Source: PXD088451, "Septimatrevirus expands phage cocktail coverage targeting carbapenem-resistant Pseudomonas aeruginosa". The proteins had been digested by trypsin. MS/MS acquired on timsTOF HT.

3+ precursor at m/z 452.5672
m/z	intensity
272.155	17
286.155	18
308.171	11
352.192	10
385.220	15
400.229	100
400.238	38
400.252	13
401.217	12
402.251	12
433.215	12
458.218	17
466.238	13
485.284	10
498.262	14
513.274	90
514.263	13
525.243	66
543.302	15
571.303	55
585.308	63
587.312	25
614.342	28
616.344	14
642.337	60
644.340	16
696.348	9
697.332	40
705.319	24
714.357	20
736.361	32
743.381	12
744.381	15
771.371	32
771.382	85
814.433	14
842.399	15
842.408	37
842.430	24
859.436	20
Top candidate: IRDWAEANPQR
Confidence: near certain
Molecular formula: C58H90N20O18
Precursor mass error: +4.1 ppm
Cleavages seen: 6 of 10
Measured neutral mass: 1354.680 Da
Residues whose order the peaks leave open: I1-D3, P9-R11
Peak identities: 286.155 is b4²⁺, 385.220 is b3, 400.229 is y3, 458.218 is RDW internal, 514.263 is y4, 543.302 is a4, 571.303 is b4, 585.308 is y5, 614.342 is a5, 642.337 is b5, 696.348 is y6-H2O, 697.332 is y6-NH3, 714.357 is y6, 743.381 is a6, 771.382 is b6, 842.408 is b7